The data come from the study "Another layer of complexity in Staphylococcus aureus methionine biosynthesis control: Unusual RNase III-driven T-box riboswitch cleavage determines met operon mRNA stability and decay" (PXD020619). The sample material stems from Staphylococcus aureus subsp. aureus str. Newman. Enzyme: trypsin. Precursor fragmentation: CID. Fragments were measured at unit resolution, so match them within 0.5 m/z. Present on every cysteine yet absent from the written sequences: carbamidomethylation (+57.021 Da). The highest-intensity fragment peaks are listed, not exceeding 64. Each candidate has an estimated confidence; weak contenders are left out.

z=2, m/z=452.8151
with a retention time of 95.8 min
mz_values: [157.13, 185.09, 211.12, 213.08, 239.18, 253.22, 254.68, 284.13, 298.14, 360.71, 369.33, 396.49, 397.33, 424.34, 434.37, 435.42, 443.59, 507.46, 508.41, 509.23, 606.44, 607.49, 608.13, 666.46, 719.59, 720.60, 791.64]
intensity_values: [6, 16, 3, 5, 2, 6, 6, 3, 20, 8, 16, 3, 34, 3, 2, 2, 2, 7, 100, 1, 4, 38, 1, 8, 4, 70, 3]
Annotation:
- y4, 508.41
- y4^2+, 254.68
- y5 +V, 607.49
- y6 +I, 720.60
- y7 +A, 791.64
- y7^2+, 396.49
- b4, 397.33
- a2, 157.13
- a4, 369.33
- y1 or b2, 185.09
- y2 or b3, 298.14
- y4 13C, 509.23
Proposed peptide: LAIVPILR[Label:13C(6)15N(4)]
Conf.: firm
Competing matches: none
Modified residues: a heavy SILAC label on R8
Formula: C37[13C]6H79N7[15N]4O9
Calculated monoisotopic mass: 903.6145 Da
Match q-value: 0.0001
Taxon: Staphylococcus aureus
Stretches of unproven order: P5-R8